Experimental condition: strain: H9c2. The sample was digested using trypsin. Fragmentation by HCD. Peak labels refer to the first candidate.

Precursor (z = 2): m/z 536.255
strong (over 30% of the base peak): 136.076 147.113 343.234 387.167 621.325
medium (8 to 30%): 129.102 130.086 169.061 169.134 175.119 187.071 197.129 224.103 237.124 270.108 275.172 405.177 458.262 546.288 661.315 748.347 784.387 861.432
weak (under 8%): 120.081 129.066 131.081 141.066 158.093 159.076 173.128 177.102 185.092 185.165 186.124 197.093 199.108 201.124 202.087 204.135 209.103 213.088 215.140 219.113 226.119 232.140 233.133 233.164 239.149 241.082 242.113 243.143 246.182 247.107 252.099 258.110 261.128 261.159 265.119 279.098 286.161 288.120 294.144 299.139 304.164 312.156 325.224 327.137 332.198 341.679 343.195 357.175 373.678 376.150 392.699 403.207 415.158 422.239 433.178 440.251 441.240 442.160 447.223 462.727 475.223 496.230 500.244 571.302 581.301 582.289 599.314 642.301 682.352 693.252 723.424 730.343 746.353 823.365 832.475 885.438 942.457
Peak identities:
147.113	y1
246.182	y2
343.234	y3
458.262	y4
621.325	y5
784.387	y6
392.699	y6^2
885.438	y7
942.457	y8
187.071	b2
288.120	b3
129.102	y1-H2O
130.086	y1-NH3
325.224	y3-H2O
440.251	y4-H2O
441.240	y4-NH3
462.727	y8-H2O^2
169.061	b2-H2O
270.108	b3-H2O
159.076	a2
169.134	internal-PV-CO
185.092	internal-DP-CO
197.129	internal-PV
213.088	internal-DP
237.124	internal-TY-CO
247.107	internal-TY-H2O
265.119	internal-TY
279.098	internal-YD
299.139	internal-YY-CO
312.156	internal-DPV
327.137	internal-YY
376.150	internal-YDP
442.160	internal-YYD
475.223	internal-YDPV
136.076	imm. Y
Possible sequences:
  EGTYYDPVK (0.99)
Mods: none; Bonds covered: 8 of 8; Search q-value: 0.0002
Likely co-fragmented peptide: NKQEVM[Oxidation]ISDLEER [z=3] - y1 175.119, b2 243.143, y2 304.164, b4 500.244, y4 546.288, b5 599.314, y5 661.315, b6 746.353, y6 748.347, y7 861.432